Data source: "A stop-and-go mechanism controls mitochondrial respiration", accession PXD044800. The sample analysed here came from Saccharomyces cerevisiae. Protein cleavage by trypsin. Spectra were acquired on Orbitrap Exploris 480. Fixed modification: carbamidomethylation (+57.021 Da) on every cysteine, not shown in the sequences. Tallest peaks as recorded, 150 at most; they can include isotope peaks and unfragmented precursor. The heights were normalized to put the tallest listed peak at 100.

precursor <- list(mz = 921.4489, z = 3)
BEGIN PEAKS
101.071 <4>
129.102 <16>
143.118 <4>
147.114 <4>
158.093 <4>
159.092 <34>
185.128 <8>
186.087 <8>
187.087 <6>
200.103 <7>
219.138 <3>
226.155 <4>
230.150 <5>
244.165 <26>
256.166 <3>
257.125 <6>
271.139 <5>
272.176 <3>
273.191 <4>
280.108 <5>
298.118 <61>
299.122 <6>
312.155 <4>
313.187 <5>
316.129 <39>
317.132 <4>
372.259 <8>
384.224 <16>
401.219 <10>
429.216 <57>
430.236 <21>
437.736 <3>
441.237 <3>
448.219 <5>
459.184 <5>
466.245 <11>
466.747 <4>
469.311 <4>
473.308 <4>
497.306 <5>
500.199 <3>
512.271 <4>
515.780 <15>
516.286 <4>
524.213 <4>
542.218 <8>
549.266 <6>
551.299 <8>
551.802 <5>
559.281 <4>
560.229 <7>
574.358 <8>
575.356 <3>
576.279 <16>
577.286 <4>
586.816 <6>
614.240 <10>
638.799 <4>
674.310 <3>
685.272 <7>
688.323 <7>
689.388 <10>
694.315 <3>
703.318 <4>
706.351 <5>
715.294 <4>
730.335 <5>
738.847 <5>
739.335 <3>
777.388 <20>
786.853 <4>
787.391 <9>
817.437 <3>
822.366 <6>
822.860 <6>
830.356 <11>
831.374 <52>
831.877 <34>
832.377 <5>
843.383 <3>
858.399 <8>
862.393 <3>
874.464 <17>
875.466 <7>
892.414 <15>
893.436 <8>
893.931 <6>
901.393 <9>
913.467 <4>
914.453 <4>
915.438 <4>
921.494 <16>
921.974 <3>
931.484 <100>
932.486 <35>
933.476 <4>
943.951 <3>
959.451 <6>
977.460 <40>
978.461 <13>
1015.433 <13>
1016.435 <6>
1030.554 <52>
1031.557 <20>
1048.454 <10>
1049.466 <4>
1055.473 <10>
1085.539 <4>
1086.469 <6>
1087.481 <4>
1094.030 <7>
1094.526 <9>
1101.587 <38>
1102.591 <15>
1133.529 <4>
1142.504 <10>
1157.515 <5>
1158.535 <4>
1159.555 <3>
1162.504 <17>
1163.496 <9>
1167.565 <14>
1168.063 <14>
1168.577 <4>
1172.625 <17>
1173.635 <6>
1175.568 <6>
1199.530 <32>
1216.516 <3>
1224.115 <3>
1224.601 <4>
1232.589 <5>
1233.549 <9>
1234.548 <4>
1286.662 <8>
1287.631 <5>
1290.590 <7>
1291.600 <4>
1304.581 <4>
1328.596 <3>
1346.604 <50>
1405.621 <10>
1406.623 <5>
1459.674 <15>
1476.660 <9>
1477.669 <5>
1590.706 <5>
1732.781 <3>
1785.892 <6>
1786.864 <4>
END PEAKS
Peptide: [+42.0106]-SWLFGDKTPTDDANAAVGGQDTTKPK (confidence 99%)
Molecular formula: C120H184N32O43
Error: +1.9 ppm
Explained intensity: 66%
Cleavages seen: 21 of 25
Organism: Saccharomyces cerevisiae
Stretches of unproven order: S1-W2, G5-K7, P9-T10
Peak annotations:
- y1, 147.114
- y2, 244.165
- y3, 372.259
- y4, 473.308
- y5, 574.358
- y6, 689.388
- y7, 817.437
- y8, 874.464
- y8 2+, 437.736
- y9, 931.484
- y9 2+, 466.245
- y10, 1030.554
- y10 2+, 515.780
- y11, 1101.587
- y11 2+, 551.299
- y12, 1172.625
- y12 2+, 586.816
- y13, 1286.662
- y18 2+, 893.436
- y19 2+, 943.951
- y22 2+, 1094.030
- y23 2+, 1167.565
- y24 2+, 1224.115
- b2, 316.129
- b3, 429.216
- b4, 576.279
- b8, 977.460
- b10, 1175.568
- b11, 1290.590
- b12, 1405.621
- b12 2+, 703.318
- b13, 1476.660
- b13 2+, 738.847
- b14, 1590.706
- b15 2+, 831.374
- b16, 1732.781
- y1-H2O, 129.102
- y2-H2O, 226.155
- y9-H2O, 913.467
- y9-NH3, 914.453
- b2-H2O, 298.118
- b8-H2O, 959.451
- b10-NH3, 1158.535
- b12-H2O 2+, 694.315
- b14-H2O 2+, 786.853
- b15-H2O 2+, 822.366
- b21-NH3 2+, 1086.469
- a3, 401.219
- precursor-H2O 3+, 915.438
- int AN-CO, 158.093
- int AN, 186.087
- int KT, 230.150
- int ANA, 257.125
- int FGDK, 448.219
- int PTDDA, 500.199
- int PTDDAN, 614.240
- immonium Q, 101.071
- immonium W, 159.092
- b2-H2O iso1, 299.122
- b2 iso1, 317.132
- y9 2+ iso1, 466.747
- y10 2+ iso1, 516.286
- y11 2+ iso1, 551.802
- y5 iso1, 575.356
- b4 iso1, 577.286
- b15 2+ iso1, 831.877
- b15 2+ iso2, 832.377
- y8 iso1, 875.466
- y18 2+ iso1, 893.931
- y9 iso1, 932.486
- b8 iso1, 978.461
- y10 iso1, 1031.557
- y22 2+ iso1, 1094.526
- y11 iso1, 1102.591
- y23 2+ iso1, 1168.063
- y12 iso1, 1173.635
- b11 iso1, 1291.600
- b12 iso1, 1406.623
- b13 iso1, 1477.669